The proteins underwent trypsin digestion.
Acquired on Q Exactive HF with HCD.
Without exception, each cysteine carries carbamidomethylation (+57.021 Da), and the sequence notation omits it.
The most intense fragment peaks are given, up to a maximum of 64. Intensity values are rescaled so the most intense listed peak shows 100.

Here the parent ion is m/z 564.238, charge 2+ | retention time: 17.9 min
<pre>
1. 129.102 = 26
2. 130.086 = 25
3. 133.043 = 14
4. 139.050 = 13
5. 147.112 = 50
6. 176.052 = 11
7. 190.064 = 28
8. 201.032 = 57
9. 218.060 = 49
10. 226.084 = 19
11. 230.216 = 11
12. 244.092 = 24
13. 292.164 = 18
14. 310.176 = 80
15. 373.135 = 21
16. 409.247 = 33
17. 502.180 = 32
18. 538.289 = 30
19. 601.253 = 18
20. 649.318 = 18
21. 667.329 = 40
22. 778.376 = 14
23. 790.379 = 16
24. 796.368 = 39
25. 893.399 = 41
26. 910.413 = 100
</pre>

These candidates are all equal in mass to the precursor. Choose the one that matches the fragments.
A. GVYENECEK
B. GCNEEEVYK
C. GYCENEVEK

Selected: B, GCNEEEVYK. The b and y ion matches total 1 for A, 8 for B and 1 for C.

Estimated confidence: confident
Fragment ions: y1-H2O 129.102; y1-NH3 130.086; immonium C(cam) 133.043; y1 147.112; a2 190.064; b2 218.060; int. NE-H2O 226.084; int. NE 244.092; y2-H2O 292.164; y2 310.176; int. NEE 373.135; y3 409.247; int. NEEE 502.180; y4 538.289; y5-H2O 649.318; y5 667.329; y6 796.368; y7-NH3 893.399; y7 910.413